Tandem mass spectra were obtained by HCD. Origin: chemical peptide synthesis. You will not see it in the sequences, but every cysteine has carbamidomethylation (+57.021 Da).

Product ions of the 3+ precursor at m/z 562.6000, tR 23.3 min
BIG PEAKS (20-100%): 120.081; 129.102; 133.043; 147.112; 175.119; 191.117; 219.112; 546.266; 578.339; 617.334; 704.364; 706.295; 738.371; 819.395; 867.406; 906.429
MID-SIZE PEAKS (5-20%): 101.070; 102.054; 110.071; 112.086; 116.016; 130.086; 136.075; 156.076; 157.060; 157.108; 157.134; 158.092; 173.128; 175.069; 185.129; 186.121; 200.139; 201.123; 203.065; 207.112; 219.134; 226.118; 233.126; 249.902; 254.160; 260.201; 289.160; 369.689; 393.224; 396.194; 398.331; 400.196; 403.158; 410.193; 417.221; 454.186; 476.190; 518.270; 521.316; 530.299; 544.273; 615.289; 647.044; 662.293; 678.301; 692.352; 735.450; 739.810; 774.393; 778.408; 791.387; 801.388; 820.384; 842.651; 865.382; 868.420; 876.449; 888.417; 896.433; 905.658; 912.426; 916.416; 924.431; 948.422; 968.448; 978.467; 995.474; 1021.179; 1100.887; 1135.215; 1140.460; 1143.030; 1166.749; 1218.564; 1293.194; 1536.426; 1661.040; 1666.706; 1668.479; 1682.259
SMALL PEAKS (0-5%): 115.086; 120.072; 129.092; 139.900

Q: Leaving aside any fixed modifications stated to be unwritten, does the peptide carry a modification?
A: None to report.

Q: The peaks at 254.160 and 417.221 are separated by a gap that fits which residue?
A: The gap amounts to 163.061; the matching residue is tyrosine (Y) at residue mass 163.063.

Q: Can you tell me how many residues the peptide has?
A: 13 residues long.

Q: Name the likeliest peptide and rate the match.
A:
1. RPYECIECGKAFR, probability 99%

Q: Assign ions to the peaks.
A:
ion	m/z
y1	175.119
y3	393.224
y4	521.316
y5	578.339
y6	738.371
y6++	369.689
y7	867.406
b2	254.160
b3	417.221
b4	546.266
b5	706.295
b6++	410.193
b7	948.422
y1-H2O	157.108
y1-NH3	158.092
b3-NH3	400.196
a4	518.270
a5	678.301
imm E	102.054
imm R-NH3	112.086
imm F	120.081
imm C(cam)	133.043
imm Y	136.075